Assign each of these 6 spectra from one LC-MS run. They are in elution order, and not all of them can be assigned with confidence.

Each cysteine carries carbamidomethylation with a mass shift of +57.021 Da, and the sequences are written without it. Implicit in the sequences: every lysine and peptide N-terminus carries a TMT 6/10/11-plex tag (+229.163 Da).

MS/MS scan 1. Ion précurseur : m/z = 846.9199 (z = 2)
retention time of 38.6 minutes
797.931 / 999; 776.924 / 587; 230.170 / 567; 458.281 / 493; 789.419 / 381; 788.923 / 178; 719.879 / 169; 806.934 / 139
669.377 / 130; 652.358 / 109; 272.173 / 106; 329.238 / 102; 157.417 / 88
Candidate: VEPSSQS(+79.97)PGRSPR (more likely than not, 75%) / VEPS(+79.97)SQSPGRSPR (less likely, 5%) / VEPSS(+79.97)QSPGRSPR (less likely, 5%)
What each peak is, taking the likeliest candidate: {"230.170": "whole tag", "272.173": "y2", "329.238": "b1", "458.281": "b2", "652.358": "y6-NH3", "669.377": "y6", "797.931": "precursor-H3PO4 2+"}

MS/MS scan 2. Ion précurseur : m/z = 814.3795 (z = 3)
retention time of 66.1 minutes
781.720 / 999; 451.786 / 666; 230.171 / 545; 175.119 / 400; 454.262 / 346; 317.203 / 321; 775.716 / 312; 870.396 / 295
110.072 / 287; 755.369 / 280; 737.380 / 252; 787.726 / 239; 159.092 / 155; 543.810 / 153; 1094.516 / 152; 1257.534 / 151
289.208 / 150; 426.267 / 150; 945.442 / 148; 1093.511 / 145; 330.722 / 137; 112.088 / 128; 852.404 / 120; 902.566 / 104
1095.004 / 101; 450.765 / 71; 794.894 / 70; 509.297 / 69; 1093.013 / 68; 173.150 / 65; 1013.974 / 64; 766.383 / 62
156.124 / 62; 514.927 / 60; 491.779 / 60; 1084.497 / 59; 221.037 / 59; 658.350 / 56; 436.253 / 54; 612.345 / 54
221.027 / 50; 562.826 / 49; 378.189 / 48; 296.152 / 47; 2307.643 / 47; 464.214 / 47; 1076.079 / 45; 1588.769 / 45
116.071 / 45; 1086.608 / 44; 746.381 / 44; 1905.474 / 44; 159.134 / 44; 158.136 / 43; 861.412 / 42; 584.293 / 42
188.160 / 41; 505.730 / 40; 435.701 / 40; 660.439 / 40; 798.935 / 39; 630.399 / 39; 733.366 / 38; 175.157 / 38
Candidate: SHWDDGTNDS(+79.97)DLEKGAR (almost certain, 99%)
Precursor error: +4.3 ppm
Matched intensity: 74%
What each peak is: {"110.072": "imm. H", "112.088": "imm. R-NH3", "159.092": "imm. W", "175.119": "y1", "230.171": "whole tag", "289.208": "a1", "317.203": "b1", "330.722": "y4 2+", "378.189": "b4 2+", "426.267": "a2", "435.701": "b5 2+", "436.253": "b2-H2O", "451.786": "y6 2+", "454.262": "b2", "464.214": "b6 2+", "505.730": "b7-H2O 2+", "509.297": "y7 2+", "543.810": "y8-H3PO4 2+", "612.345": "a3", "658.350": "y10-H3PO4 2+", "660.439": "y4", "737.380": "y12-H3PO4 2+", "755.369": "b4", "781.720": "precursor-H3PO4 3+", "794.894": "y13-H3PO4 2+", "852.404": "y14-H3PO4 2+", "870.396": "b5", "902.566": "y6", "945.442": "y15-H3PO4 2+", "1013.974": "y16-H3PO4 2+", "1086.608": "y8-H3PO4", "1257.534": "b9", "1588.769": "y13-H3PO4"}

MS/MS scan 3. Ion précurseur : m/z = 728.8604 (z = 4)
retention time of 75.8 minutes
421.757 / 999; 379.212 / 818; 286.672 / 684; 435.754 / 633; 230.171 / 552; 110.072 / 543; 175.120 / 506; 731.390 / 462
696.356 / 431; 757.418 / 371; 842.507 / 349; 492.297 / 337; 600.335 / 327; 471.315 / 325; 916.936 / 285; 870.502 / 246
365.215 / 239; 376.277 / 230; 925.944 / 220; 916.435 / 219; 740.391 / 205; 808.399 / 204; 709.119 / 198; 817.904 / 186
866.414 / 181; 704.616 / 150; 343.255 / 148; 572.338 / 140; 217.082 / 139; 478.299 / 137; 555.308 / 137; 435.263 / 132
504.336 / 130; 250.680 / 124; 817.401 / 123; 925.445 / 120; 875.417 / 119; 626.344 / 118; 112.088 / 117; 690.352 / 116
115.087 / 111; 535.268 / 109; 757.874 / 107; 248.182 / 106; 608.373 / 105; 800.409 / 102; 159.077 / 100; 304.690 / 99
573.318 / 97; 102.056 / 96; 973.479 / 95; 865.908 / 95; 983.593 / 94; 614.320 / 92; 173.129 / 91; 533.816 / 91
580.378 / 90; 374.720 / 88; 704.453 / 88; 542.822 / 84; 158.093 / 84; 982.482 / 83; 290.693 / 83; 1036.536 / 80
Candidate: RADANLLTDTGTESSPRS(+79.97)PVCSLR (more likely than not, 80%) / RADANLLTDTGTESS(+79.97)PRSPVCSLR (less likely, 15%)
What each peak is, taking the likeliest candidate: {"102.056": "imm. E", "112.088": "imm. R-NH3", "158.093": "y1-NH3", "159.077": "TG internal", "175.120": "y1", "217.082": "TD internal", "230.171": "whole tag", "286.672": "b3 2+", "379.212": "b5 2+", "435.754": "b6 2+", "492.297": "b7 2+", "533.816": "b8-H2O 2+", "535.268": "y4", "542.822": "b8 2+", "555.308": "b3-NH3", "572.338": "b3", "600.335": "b9 2+", "614.320": "y11-H3PO4 2+", "626.344": "b4-NH3", "731.390": "y6", "740.391": "b5-NH3", "757.418": "b5", "757.874": "y14-H3PO4 2+", "800.409": "y7-H3PO4", "808.399": "y15-H3PO4 2+", "842.507": "a6", "865.908": "y16-H3PO4 2+", "866.414": "y16-H3PO4 2+ iso1", "870.502": "b6", "916.435": "y17-H3PO4 2+", "916.936": "y17-H3PO4 2+ iso1", "983.593": "b7"}

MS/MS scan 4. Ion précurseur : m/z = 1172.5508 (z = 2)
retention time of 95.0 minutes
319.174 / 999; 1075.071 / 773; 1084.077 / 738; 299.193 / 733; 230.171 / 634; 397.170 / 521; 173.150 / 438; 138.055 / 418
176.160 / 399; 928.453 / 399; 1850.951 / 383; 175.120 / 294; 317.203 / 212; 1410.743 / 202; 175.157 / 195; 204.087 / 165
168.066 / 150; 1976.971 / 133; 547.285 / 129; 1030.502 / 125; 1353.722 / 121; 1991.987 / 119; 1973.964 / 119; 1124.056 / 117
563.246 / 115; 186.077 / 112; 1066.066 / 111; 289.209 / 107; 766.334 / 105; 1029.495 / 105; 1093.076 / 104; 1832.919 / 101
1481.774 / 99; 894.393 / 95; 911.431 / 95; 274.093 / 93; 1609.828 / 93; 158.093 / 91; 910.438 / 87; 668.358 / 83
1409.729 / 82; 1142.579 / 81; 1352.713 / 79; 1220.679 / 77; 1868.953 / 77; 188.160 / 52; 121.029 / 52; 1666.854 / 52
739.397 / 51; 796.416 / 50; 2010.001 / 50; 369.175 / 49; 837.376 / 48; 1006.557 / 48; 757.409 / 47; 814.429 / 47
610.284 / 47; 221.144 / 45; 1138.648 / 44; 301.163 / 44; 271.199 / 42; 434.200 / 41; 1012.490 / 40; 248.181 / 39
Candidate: S(+79.97)PSGGAAGPLLTPSQS(+79.97)LDGSR (more likely than not, 65%) / S(+79.97)PSGGAAGPLLTPS(+79.97)QSLDGSR (less likely, 30%)
What each peak is, taking the likeliest candidate: {"158.093": "y1-NH3", "175.120": "y1", "230.171": "whole tag", "301.163": "y3-H2O", "319.174": "y3", "369.175": "a1", "397.170": "b1", "434.200": "y4", "547.285": "y5", "563.246": "b3-H2O", "668.358": "b6-H3PO4", "739.397": "b7-H3PO4", "766.334": "b6", "796.416": "b8-H3PO4", "837.376": "b7", "894.393": "b8", "928.453": "y9-H3PO4", "1006.557": "b10-H3PO4", "1029.495": "y10-H3PO4", "1030.502": "y10-H3PO4 iso1", "1142.579": "y11-H3PO4", "1220.679": "b12-H3PO4", "1352.713": "y13-H3PO4", "1353.722": "y13-H3PO4 iso1"}

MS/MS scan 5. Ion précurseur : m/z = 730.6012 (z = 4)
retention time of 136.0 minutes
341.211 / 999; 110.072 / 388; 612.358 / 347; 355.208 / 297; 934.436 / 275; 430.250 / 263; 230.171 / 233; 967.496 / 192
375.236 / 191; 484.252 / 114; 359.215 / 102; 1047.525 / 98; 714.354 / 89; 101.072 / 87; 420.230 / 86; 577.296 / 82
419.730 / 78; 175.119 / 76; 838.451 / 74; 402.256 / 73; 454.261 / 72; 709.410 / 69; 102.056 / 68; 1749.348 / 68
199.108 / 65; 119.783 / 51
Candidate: EALS(+79.97)PEEVQSVQEHLGYHSDSLR (almost certain, 99%)
Precursor error: +3.6 ppm
Matched intensity: 60%
What each peak is: {"101.072": "imm. Q", "102.056": "imm. E", "110.072": "imm. H", "175.119": "y1", "230.171": "whole tag", "359.215": "b1", "375.236": "y3", "402.256": "a2", "430.250": "b2", "577.296": "y5", "612.358": "b4-H3PO4", "709.410": "b5-H3PO4", "714.354": "y6", "838.451": "b6-H3PO4", "934.436": "y8", "967.496": "b7-H3PO4", "1047.525": "y9"}

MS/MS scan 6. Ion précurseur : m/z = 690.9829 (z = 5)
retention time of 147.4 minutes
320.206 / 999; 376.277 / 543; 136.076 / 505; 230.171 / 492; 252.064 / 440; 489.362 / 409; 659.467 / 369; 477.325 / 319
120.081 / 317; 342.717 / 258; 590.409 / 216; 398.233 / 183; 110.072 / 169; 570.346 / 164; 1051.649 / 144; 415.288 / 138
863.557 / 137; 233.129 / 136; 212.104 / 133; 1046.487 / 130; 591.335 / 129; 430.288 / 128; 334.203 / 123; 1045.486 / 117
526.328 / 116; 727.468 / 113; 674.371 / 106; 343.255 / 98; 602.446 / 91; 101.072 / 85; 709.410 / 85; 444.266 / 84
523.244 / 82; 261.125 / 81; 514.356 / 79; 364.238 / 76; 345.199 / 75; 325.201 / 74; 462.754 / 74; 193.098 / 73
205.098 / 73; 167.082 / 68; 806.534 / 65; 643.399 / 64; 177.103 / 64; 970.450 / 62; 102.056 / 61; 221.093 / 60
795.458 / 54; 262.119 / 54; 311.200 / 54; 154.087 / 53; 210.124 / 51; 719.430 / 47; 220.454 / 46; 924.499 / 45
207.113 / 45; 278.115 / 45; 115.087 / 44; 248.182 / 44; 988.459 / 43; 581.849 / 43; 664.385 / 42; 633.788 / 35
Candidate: LSAS(+79.97)PQEVGKPYLESFQPNLHITK (highly likely, 90%)
Precursor error: +6.2 ppm
Matched intensity: 41%
What each peak is: {"101.072": "imm. Q", "102.056": "imm. E", "110.072": "imm. H", "120.081": "imm. F", "136.076": "imm. Y", "230.171": "whole tag", "343.255": "b1", "364.238": "y4 2+", "376.277": "y1", "430.288": "b2", "477.325": "y2", "514.356": "VGK internal", "526.328": "y7 2+", "570.346": "b4-H3PO4", "581.849": "y8-NH3 2+", "590.409": "y3", "643.399": "EVGK internal", "719.430": "b10-H3PO4 2+", "727.468": "y4", "795.458": "b6-H3PO4", "924.499": "b7-H3PO4", "1051.649": "y7"}

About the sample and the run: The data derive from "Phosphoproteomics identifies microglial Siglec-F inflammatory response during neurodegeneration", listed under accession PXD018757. The sample was obtained from Mus musculus. Experimental condition: method: TMT labelled, phosphopeptide enrichment, LC-MS/MS. Protease: trypsin. The fragmentation method was HCD.